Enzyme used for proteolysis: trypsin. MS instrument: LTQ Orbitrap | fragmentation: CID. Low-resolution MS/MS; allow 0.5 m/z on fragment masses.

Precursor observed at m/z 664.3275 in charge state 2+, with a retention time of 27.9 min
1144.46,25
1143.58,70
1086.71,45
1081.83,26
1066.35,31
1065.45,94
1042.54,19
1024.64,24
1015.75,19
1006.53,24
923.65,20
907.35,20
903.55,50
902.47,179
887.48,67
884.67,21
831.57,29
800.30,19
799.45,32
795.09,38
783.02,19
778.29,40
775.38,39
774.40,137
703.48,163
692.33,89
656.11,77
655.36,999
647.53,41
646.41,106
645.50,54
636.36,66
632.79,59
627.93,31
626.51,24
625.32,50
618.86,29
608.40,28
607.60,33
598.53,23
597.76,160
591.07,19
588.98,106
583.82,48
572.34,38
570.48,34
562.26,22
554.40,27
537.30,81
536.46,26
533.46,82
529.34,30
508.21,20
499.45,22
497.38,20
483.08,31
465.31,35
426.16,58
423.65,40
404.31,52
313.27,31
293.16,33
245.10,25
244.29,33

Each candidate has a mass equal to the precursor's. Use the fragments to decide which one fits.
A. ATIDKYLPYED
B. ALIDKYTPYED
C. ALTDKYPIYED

It's C: ALTDKYPIYED. The counts of b and y ions that match are 10 for A, 7 for B and 12 for C.

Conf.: confident, 99%
Labelled peaks: 426.16 -> y3, 636.36 -> y5, 799.45 -> y6, 1143.58 -> y9, 572.34 -> y9++, 529.34 -> b5, 692.33 -> b6, 902.47 -> b8, 1065.45 -> b9, 533.46 -> b9++, 597.76 -> b10++, 588.98 -> b10-H2O++, 655.36 -> p-H2O++, 800.30 -> y6 iso1, 903.55 -> b8 iso1, 1066.35 -> b9 iso1, 1144.46 -> y9 iso1